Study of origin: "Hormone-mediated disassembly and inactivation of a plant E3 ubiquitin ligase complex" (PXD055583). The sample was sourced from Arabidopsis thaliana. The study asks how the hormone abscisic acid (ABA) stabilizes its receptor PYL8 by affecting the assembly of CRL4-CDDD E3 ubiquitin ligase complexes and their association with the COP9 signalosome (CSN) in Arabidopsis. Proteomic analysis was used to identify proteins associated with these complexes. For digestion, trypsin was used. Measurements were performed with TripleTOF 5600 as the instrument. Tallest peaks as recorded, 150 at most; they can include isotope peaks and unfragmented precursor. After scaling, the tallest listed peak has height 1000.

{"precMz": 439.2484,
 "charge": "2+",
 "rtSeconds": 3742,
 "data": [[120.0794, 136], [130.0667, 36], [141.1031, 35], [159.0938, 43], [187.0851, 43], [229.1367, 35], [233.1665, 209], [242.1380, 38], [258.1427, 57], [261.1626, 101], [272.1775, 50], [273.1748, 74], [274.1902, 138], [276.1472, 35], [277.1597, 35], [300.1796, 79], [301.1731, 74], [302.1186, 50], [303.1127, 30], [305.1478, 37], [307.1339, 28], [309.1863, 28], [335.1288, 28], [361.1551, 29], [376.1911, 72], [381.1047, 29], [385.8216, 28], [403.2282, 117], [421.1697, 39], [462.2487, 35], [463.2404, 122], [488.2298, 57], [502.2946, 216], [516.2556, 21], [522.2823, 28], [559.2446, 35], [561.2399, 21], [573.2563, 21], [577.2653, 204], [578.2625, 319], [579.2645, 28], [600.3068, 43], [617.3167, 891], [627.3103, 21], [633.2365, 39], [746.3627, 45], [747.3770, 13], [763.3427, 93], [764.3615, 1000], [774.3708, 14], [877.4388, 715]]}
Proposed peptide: LFDVEVR, probability 80%; else other, probability 20%
Neutral mass: 876.482 Da
Fragment assignments: imm. F (120.0794); a2 (233.1665); b2 (261.1626); y2 (274.1902); b3 (376.1911); y3 (403.2282); y4 (502.2946); y5-NH3 (600.3068); y5 (617.3167); y6-NH3 (747.3770)